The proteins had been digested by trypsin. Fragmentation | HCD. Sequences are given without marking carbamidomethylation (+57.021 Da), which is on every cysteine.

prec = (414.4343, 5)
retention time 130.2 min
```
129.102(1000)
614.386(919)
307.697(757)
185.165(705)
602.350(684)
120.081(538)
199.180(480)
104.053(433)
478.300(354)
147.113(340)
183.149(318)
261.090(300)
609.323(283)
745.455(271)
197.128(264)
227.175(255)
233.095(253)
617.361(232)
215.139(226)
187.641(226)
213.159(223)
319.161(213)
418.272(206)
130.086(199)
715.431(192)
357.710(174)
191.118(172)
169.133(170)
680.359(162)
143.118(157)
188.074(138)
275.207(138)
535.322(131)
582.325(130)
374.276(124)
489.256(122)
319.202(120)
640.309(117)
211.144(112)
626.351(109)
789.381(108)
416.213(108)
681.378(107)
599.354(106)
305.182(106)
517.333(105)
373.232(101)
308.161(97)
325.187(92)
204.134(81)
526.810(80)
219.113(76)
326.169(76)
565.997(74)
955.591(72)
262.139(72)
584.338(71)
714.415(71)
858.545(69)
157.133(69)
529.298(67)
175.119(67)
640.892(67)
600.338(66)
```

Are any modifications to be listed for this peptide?
No modifications to list.

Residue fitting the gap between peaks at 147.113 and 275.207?
Taking the difference yields 128.094, in agreement with lysine (K), residue mass 128.095.

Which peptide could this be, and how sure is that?
MEIATKDPLNPIKQDVKK, secure, 99%

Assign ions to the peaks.
104.05 (imm(M)), 129.10 (y1-H2O+), 130.09 (y1-NH3+), 147.11 (y1+), 187.64 (y3++), 233.10 (a2+), 261.09 (b2+), 275.21 (y2+), 319.20 (y8+++), 325.19 (int. PLN), 326.17 (int. DPL), 373.23 (y6++), 374.28 (y3+), 416.21 (int. ATKD), 478.30 (y8++), 526.81 (y9-NH3++), 535.32 (y9++), 582.33 (int. PIKQD), 599.35 (y5-H2O+), 600.34 (y5-NH3+), 617.36 (y5+), 745.46 (y6+), 789.38 (b7+), 858.55 (y7+), 955.59 (y8+)

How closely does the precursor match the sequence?
Theory gives m/z 414.4352; the error is then -2.3 ppm.

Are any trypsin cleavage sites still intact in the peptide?
It contains 3, located after K6, K13 and K17.

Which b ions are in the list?
b2 and b7.

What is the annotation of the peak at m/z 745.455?
m/z 745.455: y6+, the last 6 residues (KQDVKK), charge 1+.